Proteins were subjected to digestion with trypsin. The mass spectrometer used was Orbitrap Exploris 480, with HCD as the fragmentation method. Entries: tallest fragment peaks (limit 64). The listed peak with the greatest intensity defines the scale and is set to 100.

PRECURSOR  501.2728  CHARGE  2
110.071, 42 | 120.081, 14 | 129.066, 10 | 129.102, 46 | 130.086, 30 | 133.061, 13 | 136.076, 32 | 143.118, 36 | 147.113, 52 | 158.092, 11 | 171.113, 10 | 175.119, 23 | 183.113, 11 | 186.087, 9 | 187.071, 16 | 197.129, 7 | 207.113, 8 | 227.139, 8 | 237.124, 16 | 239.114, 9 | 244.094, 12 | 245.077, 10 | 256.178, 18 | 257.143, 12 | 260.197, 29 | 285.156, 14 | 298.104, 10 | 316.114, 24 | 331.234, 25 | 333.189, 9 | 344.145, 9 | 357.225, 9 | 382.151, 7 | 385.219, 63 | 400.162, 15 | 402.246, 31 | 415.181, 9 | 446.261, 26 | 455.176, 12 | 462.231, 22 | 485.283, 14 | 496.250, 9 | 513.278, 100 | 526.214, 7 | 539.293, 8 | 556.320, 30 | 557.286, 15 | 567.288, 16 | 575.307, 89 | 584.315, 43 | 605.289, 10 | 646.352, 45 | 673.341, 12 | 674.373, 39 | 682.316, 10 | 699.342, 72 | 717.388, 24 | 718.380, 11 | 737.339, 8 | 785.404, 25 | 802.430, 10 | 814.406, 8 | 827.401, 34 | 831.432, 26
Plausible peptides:
1. GLNAAIESAR (confidence 0.99)
Mods: none | Elemental formula: C41H72N14O15 | Calculated mass: 1000.5302 Da | Precursor mass error: +0.9 ppm | Backbone bonds with an ion: 6 of 9 | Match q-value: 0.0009 | Organism: Dehalobacter restrictus | Measured neutral mass: 1000.531 Da
Annotation:
175.119	y1
333.189	y3
462.231	y4
646.352	y6
717.388	y7
831.432	y8
171.113	b2
285.156	b3
158.092	y1-NH3
814.406	y8-NH3
143.118	a2